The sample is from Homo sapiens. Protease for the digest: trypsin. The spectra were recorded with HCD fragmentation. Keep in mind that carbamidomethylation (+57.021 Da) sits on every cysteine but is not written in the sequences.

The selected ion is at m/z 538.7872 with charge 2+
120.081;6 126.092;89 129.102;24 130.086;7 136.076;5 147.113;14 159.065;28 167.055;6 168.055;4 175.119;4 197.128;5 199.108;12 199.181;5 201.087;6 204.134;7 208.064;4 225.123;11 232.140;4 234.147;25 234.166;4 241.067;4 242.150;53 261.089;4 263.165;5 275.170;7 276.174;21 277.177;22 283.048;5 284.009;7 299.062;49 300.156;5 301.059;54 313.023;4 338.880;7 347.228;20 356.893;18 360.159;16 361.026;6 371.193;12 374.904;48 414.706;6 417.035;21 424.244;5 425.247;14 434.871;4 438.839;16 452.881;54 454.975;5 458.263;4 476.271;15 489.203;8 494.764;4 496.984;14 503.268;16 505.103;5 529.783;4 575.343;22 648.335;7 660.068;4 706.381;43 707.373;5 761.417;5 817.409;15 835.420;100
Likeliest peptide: (+42.01)-AKEMVELSK
Match probability: 60%
Runners-up: AK(+42.01)EMVELSK, 40%
Same sequence; the site is what is uncertain.
Organism: Homo sapiens
Marked peaks for the leading candidate: 129.102: y1-H2O, 130.086: y1-NH3, 147.113: y1, 225.123: b2-NH3, 234.147: y2, 242.150: b2, 347.228: y3, 360.159: internal EMV, 371.193: b3, 458.263: y4-H2O, 476.271: y4, 489.203: internal EMVE, 529.783: parent-H2O 2+, 575.343: y5, 706.381: y6, 817.409: y7-H2O, 835.420: y7